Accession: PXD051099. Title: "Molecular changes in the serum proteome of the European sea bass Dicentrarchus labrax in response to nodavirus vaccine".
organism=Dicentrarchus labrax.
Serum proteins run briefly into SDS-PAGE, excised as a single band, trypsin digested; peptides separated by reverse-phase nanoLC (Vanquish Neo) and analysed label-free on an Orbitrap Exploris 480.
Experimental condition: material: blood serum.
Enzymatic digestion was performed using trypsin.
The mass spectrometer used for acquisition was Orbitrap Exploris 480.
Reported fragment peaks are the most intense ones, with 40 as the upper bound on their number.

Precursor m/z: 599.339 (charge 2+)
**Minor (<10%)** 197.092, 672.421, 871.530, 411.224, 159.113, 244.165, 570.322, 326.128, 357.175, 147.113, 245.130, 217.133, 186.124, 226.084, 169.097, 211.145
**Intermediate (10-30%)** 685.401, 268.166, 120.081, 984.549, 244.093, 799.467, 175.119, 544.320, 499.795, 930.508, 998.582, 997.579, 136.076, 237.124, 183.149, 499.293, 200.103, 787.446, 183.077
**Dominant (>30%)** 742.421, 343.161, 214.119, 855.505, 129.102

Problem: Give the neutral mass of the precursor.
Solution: 1196.663 Da, calculated as (m/z − 1.00728) × 2.

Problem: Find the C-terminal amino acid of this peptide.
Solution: R, arginine.

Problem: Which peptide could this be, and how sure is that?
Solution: VNEIGPQALTR
Match probability: 90%

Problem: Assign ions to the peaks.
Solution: y1 at 175.119, a2 at 186.124, b2-NH3 at 197.092, internal-QA at 200.103, b2 at 214.119, internal-NE-H2O at 226.084, internal-NE at 244.093, internal-IGP at 268.166, b3 at 343.161, internal-NEI at 357.175, y6 at 685.401, y7 at 742.421, y8 at 855.505, y9 at 984.549

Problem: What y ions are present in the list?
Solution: y1, y6, y7, y8 and y9.